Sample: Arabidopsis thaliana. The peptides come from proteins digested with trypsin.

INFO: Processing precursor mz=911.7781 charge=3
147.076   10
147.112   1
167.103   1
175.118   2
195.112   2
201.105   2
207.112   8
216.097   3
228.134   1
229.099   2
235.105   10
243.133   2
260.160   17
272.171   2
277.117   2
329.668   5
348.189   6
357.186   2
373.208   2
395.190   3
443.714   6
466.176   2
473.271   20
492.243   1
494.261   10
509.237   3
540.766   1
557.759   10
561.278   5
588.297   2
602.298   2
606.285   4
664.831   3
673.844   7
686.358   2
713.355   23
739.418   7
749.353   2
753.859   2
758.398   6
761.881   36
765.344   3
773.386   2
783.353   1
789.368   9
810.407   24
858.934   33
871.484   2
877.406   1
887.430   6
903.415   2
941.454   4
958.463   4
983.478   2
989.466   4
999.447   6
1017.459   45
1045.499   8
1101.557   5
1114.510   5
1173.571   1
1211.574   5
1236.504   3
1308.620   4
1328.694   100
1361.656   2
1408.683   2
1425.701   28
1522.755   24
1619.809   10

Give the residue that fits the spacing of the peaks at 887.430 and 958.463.
The step is 71.033; alanine (A) has residue mass 71.037 and matches it.

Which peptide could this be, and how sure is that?
* HPTPQPMPMPPPPPSVSANSAQSQPR (0.99)

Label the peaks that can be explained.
{"175.118": "y1", "272.171": "y2", "686.358": "y6", "773.386": "y7", "887.430": "y8", "958.463": "y9", "1045.499": "y10", "664.831": "y13^2", "1425.701": "y14", "713.355": "y14^2", "1522.755": "y15", "761.881": "y15^2", "1619.809": "y16", "810.407": "y16^2", "858.934": "y17^2", "561.278": "b5", "329.668": "b6^2", "789.368": "b7", "395.190": "b7^2", "443.714": "b8^2", "1017.459": "b9", "509.237": "b9^2", "1114.510": "b10", "557.759": "b10^2", "1211.574": "b11", "606.285": "b11^2", "1308.620": "b12", "1408.683": "y14-17", "999.447": "b9-18", "989.466": "a9", "195.112": "int(PP)", "201.105": "int(PM-28)", "216.097": "int(QS)", "229.099": "int(PM)"}

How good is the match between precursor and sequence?
The m/z should be 911.7794 in theory, so the error is -1.4 ppm.

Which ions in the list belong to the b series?
b5, b6, b7, b8, b9, b10, b11 and b12.